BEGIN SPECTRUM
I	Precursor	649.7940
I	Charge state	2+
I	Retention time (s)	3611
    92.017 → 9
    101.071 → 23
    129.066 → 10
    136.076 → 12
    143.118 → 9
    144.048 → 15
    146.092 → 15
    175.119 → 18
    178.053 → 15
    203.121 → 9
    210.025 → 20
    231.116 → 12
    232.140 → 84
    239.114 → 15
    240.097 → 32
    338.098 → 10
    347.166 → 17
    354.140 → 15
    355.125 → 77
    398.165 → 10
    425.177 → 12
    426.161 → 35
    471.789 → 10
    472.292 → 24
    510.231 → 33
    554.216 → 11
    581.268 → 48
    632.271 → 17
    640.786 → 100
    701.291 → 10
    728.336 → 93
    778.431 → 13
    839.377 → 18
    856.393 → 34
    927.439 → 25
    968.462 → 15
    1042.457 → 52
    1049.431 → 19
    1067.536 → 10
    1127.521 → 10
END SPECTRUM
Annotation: 101.07 [a1], 136.08 [imm Y], 175.12 [y1], 232.14 [y2], 239.11 [b2-H2O], 240.10 [b2-NH3], 347.17 [y3], 354.14 [b3-H2O], 355.13 [b3-NH3], 425.18 [b4-H2O], 426.16 [b4-NH3], 510.23 [y4], 554.22 [b5-NH3], 581.27 [y5], 640.79 [parent-H2O^2], 701.29 [b6-NH3], 728.34 [y6], 856.39 [y7], 927.44 [y8], 1042.46 [y9], 1049.43 [b9-H2O]
Top hit: QQDAQFAYDGR
Confidence: 99%
Modifications: none | Elemental formula: C55H79N17O20 | Calculated monoisotopic mass: 1297.5687 Da | Precursor mass error: +3.6 ppm | Share of listed intensity explained: 75% | Source protein: DUF2599 domain-containing protein (PA1914, Q9I2J0) | Protein positions: 275-285 | Protein's organism: Pseudomonas aeruginosa | Measured neutral mass: 1297.573 Da | Residues the ladder does not order: none

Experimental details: Derived from Pseudomonas aeruginosa PAO1. Cells lysed by sonication; protein precipitated with ammonium acetate in methanol, reduced, alkylated and digested with trypsin; nanoLC-MS/MS on an EASY-nLC 1000 with a Q Exactive Plus, label-free shotgun proteomics. Sample conditions: strain: PAO1; material: cell lysate; medium: iron-starvation medium. Peptides were produced with trypsin as the protease.